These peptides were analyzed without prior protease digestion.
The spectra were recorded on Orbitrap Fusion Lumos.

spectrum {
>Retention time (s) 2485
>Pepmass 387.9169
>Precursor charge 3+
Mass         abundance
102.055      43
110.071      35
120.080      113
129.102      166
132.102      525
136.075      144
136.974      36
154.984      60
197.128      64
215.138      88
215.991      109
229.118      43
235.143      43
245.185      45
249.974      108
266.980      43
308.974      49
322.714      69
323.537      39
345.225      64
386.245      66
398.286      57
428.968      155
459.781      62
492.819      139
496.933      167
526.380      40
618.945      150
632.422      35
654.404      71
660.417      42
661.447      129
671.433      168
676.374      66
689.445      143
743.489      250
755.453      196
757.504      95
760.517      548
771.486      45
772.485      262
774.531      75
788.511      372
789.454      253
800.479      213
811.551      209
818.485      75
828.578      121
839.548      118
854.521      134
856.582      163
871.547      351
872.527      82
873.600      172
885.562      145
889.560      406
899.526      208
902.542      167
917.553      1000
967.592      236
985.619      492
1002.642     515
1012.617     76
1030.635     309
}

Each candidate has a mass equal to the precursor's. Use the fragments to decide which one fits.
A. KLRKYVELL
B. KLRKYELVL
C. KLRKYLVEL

A, which is KLRKYVELL.

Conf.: 0.99
Annotation:
102.055  E immonium
132.102  y1+
136.075  Y immonium
245.185  y2+
345.225  b5++
386.245  b6-NH3++
398.286  b3+
526.380  b4+
661.447  a5+
671.433  b5-H2O+
689.445  b5+
760.517  a6+
771.486  b6-NH3+
788.511  b6+
889.560  a7+
902.542  y7-H2O+
917.553  b7+
1002.642  a8+
1012.617  b8-H2O+
1030.635  b8+